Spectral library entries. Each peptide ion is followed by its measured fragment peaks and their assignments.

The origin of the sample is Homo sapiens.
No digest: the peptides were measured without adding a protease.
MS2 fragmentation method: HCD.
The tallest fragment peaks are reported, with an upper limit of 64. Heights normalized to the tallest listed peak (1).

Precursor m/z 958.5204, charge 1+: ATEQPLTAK
129.066|0.02
129.102|0.03 y1-H2O
145.097|0.03 a2
147.077|0.03
147.113|0.06 y1
155.081|0.04
173.092|0.08 b2
178.255|0.03
183.150|0.06 PL-CO internal
211.144|0.09 PL internal
218.150|0.05 y2
231.098|0.04 TE internal
240.098|0.09 EQ-H2O internal
258.108|0.15 EQ internal
268.166|0.03
282.181|0.02
284.124|0.13
294.181|0.12 PLT-H2O internal
301.151|0.02
301.188|0.02 y3-H2O
302.136|0.05 b3
312.192|0.20 PLT internal
319.161|0.11
319.198|0.24 y3
337.150|0.02 EQP-H2O internal
339.203|0.07 QPL internal
341.145|0.02 TEQ-H2O internal
355.162|0.02 EQP internal
359.155|0.08 TEQ internal
365.219|0.09
383.229|0.13 PLTA internal
401.240|0.03
405.214|0.08
412.185|0.05 b4-H2O
423.224|0.04
430.193|0.17 b4
432.283|0.04 y4
440.179|0.03
454.267|0.02
456.209|0.03 TEQP internal
476.246|0.04
494.261|0.02
498.257|0.03
509.242|0.02 b5-H2O
511.326|0.12 y5-H2O
527.245|0.08 b5
529.335|1.00 y5
577.303|0.02
595.312|0.03
612.333|0.02
622.327|0.05 b6-H2O
630.343|0.03
639.384|0.08 y6-H2O
640.362|0.14 y6-NH3
657.397|0.05 y6
701.397|0.02
723.368|0.04 b7-H2O
741.379|0.06 b7
786.438|0.05 y7
794.406|0.05 b8-H2O
812.416|0.05 b8
914.494|0.02
940.516|0.09 precursor-H2O
941.495|0.05 precursor-NH3
Confidence: confident

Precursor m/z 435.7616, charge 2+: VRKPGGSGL
110.071|0.16
129.102|1.00
130.087|0.08
132.102|0.27 y1
143.118|0.18
145.060|0.10
147.113|0.18
155.119|0.09
164.994|0.08
173.129|0.09
175.119|0.19
178.267|0.21
185.091|0.08
189.123|0.24 y2
210.952|0.09
230.959|0.39
235.040|0.07
239.151|0.11 b2-NH3
249.157|0.12
256.178|0.15 b2
266.753|0.07
276.156|0.09 y3
278.153|0.10
318.698|0.09
320.701|0.15
321.675|0.07
324.694|0.10
327.708|0.10
328.209|0.10
332.700|0.14 b7-H2O²⁺
341.706|0.13 b7²⁺
351.205|0.09
359.160|0.08
370.215|0.23 b8²⁺
370.712|0.11
373.186|0.08
375.888|0.08
379.218|0.36
384.270|0.19 b3
385.751|0.15
399.209|0.34
412.760|0.25
424.758|0.08
425.242|0.09
426.757|0.27 precursor-H2O²⁺
470.896|0.10
488.255|0.11
512.299|0.32
535.048|0.08
538.347|0.14 b5
566.777|0.08
575.449|0.08
595.367|0.19 b6
615.353|0.10 y7
654.404|0.08
655.393|0.08
664.391|0.17 b7-H2O
739.420|0.15 b8
757.418|0.10
770.481|0.09
771.447|0.11 y8
803.613|0.09
836.487|0.08
862.586|0.08
Confidence: confident

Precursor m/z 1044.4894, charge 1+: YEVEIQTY
136.076|0.29 imm(Y)
159.092|0.04
178.257|0.21
178.276|0.07
182.082|0.19 y1
184.110|0.04
197.129|0.07
201.125|0.05
211.109|0.05
212.104|0.08
215.141|0.07
225.125|0.08
229.118|0.36
230.115|0.08
233.096|0.03
242.150|0.19
243.136|0.08
245.005|0.03
265.118|0.30 a2
283.131|0.07 y2
293.113|1.00 b2
325.191|0.04
328.153|0.04
332.200|0.03
340.152|0.05 EVE-H2O internal
342.205|0.10 VEI internal
343.202|0.08
353.186|0.09
358.163|0.14 EVE internal
361.177|0.05
371.195|0.06 EIQ internal
374.175|0.04
375.169|0.05
376.153|0.12
392.182|0.40 b3
393.177|0.20 y3-H2O
394.166|0.08
404.152|0.06
406.202|0.04
421.175|0.04
422.158|0.07
471.249|0.04 EVEI internal
475.221|0.04
489.241|0.04
493.236|0.10
521.225|0.43 b4
533.273|0.03
535.243|0.06
589.286|0.04
606.318|0.04 a5
634.307|0.05 b5
663.303|0.04
856.523|0.06
873.557|0.05
874.511|0.03
941.589|0.09
943.581|0.03
958.527|0.04
959.589|0.15
964.554|0.04
973.524|0.03
999.611|0.04
1025.611|0.08
1026.640|0.68
Confidence: confident

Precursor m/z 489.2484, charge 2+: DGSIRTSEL
120.081|0.41
129.102|0.37
132.102|0.73 y1
136.076|0.18
144.065|0.15
145.061|0.29 a2
146.558|0.11
161.092|0.11
173.056|0.33 b2
173.129|0.74
175.119|0.31
178.270|0.12
189.087|0.22
197.128|0.10
201.123|0.19
217.082|0.22
232.093|0.12 a3
243.135|0.31 y2-H2O
260.087|0.20 b3
282.151|0.10
319.202|0.10
325.187|0.10
373.714|0.23
404.257|0.11
414.248|0.17 GSIR internal
418.992|0.12
423.252|0.15
458.268|0.10
461.268|0.11
471.301|0.29
486.221|0.10
494.233|0.31
519.940|0.10
529.278|0.14 b5
547.306|0.15
563.295|0.62
567.769|0.27
568.268|0.35
587.317|0.17 y5-H2O
605.325|0.39 y5
624.313|0.19
624.814|0.20
649.367|0.19
656.340|0.09
664.344|0.14
674.386|0.14
689.360|0.12 a7
699.346|0.19 b7-H2O
717.359|0.22 b7
718.415|0.48 y6
719.409|0.19
731.375|0.18
746.422|0.39
760.377|0.09
761.365|0.14
776.425|0.11
778.385|0.53
788.435|0.12
805.444|0.39 y7
818.400|0.35 a8
828.386|0.24 b8-H2O
846.395|1.00 b8
863.446|0.11
864.461|0.11
Confidence: confident

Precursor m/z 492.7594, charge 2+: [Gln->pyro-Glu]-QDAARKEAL
110.071|0.29
127.086|0.08
129.102|0.24
132.102|0.64 y1
143.118|0.08
157.133|0.10
175.089|0.07
175.118|0.07
178.255|0.14
200.139|0.09
201.086|0.11 EA internal
201.122|0.10
203.139|0.47 y2
225.098|0.07
233.149|0.36
269.159|0.08
298.102|0.16 b3
313.705|0.10
314.181|0.07
321.121|0.14
327.704|0.12
348.693|0.07
354.728|0.16
363.242|0.72
369.224|0.12
373.681|0.07
377.697|0.36
378.229|0.08
379.729|0.31 y7²⁺
382.688|0.65 b7-H2O²⁺
391.692|0.70 b7²⁺
404.208|0.12
413.215|0.66
413.766|0.20
427.212|1.00 b8²⁺
427.276|0.08 AARK internal
436.218|0.70
469.757|0.58
483.761|0.13 precursor-H2O²⁺
484.295|0.08
485.281|0.08 ARKE internal
525.242|0.41 b5
542.266|0.25
556.320|0.15
616.377|0.14 y5
626.408|0.11
627.367|0.08
653.336|0.65 b6
654.330|0.12
687.410|0.08 y6
717.370|0.08
725.474|0.34
753.472|0.55
754.381|0.22 a7
755.431|0.12
758.444|0.08 y7
764.366|0.09 b7-H2O
765.352|0.07 b7-NH3
782.373|0.72 b7
786.476|0.10
825.420|0.10 a8
853.415|0.33 b8
857.519|0.23
871.426|0.38
Confidence: confident